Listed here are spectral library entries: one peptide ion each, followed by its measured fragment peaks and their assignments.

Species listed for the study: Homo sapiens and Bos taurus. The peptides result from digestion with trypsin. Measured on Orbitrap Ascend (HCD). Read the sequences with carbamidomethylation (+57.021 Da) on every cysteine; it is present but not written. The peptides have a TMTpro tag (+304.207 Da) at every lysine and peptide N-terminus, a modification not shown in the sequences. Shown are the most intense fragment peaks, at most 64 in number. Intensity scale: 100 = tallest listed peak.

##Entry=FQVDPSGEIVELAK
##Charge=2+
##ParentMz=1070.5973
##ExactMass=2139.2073
M/Z        intensity  Ion
230.168    25
302.457    7
305.209    12
418.308    8
451.314    59         y1+
452.283    24         b1+
484.237    8          internal PSGEI
522.350    17         y2+
580.339    23         b2+
635.430    16         y3+
679.404    22         b3+
692.402    8
762.454    35
764.482    23         y4+
794.420    100        b4+
795.433    22
802.498    10
942.954    9
1061.597   16         parent-H2O++
1130.670   25
1164.557   12         b8+
1191.667   15
1277.601   10
1346.776   95         y10+
1347.757   32
1376.778   9
1461.849   13
1505.811   11
1689.900   12         b13+
1690.995   9
1984.940   90
1986.147   40
$$$$
Reliability: confident